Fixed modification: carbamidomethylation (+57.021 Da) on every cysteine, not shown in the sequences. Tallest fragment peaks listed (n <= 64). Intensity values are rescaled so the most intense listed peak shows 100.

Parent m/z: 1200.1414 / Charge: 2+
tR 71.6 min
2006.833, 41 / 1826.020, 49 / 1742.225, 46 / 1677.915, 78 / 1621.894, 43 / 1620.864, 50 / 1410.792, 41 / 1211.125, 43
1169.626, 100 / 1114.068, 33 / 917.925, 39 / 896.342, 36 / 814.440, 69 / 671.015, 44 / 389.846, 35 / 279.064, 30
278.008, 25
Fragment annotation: [(814.440, "y7"), (1169.626, "y11"), (1410.792, "y13"), (1677.915, "y16")]
Candidate: LGGFEAFGPILQGLNAPINDLSR
ID confidence: toss-up, 60%
Observed mass: 2398.268 Da

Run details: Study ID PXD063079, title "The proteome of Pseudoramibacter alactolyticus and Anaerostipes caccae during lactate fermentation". The study's record names Anaerostipes caccae and Pseudoramibacter alactolyticus. Enzymatic digestion was performed using trypsin. Precursors were fragmented using HCD; instrument: Q Exactive.